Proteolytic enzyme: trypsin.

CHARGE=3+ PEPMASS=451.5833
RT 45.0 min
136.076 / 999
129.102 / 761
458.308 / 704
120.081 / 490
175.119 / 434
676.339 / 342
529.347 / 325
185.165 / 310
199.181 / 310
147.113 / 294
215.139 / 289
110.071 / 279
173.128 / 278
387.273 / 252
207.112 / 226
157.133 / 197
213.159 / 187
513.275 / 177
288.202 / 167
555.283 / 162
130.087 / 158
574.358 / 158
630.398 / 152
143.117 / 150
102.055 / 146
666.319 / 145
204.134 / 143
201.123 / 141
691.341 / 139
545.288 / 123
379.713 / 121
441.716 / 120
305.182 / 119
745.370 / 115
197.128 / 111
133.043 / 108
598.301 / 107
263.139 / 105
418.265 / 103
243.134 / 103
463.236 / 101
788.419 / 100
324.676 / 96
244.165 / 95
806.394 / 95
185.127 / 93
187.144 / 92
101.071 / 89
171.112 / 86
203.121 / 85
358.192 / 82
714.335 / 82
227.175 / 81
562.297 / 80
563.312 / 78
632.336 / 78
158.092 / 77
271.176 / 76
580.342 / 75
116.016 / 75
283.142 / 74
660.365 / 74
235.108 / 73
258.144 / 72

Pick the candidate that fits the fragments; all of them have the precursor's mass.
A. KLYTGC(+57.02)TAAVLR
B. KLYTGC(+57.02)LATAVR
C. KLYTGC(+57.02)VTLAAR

A
How many b and y ions match? 7 for A, 3 for B and 3 for C.

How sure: 99%
Peaks accounted for: y1 (175.119), y2 (288.202), y3 (387.273), y4 (458.308), y5 (529.347), y6 (630.398), b5 (563.312), y1-NH3 (158.092), y2-NH3 (271.176), b7-H2O (806.394), immonium C(cam) (133.043), immonium Y (136.076)